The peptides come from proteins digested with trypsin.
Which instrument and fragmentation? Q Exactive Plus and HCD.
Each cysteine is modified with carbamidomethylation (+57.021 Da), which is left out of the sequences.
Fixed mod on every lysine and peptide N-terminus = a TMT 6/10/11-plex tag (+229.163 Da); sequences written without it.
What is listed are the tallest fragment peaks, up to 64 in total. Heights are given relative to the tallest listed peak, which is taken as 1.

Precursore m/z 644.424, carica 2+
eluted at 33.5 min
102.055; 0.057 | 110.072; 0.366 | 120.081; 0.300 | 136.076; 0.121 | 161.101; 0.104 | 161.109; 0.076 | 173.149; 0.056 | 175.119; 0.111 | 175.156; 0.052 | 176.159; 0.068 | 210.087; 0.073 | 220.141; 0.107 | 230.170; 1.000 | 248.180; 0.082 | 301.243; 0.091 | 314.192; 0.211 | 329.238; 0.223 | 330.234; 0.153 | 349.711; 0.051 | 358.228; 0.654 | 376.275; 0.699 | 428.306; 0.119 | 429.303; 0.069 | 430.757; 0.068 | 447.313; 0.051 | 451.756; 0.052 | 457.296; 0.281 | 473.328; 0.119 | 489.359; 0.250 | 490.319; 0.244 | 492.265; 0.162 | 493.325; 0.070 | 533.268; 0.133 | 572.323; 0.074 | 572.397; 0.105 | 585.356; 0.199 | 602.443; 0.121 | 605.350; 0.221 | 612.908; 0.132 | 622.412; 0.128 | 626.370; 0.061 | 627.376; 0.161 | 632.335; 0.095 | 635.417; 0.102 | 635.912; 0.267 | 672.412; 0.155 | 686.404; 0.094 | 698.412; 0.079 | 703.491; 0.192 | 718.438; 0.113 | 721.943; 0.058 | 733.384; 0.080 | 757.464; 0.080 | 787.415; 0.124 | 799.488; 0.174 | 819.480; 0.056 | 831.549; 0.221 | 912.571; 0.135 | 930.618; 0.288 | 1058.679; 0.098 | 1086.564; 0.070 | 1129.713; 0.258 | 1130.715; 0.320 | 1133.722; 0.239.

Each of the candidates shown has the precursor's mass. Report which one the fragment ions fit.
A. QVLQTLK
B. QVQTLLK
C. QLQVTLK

The answer is B. Count the b and y ions that match: 8 for A, 12 for B and 6 for C.

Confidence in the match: very strong, 99%
Interpreted peaks: {"intact tag": 230.170, "a1": 330.234, "b1": 358.228, "y1": 376.275, "a2": 429.303, "b2": 457.296, "y2": 489.359, "b3": 585.356, "y3": 602.443, "prec-H2O++": 635.417, "prec-NH3++": 635.912, "b4": 686.404, "y4": 703.491, "b5": 799.488, "y5": 831.549, "b6": 912.571, "y6": 930.618}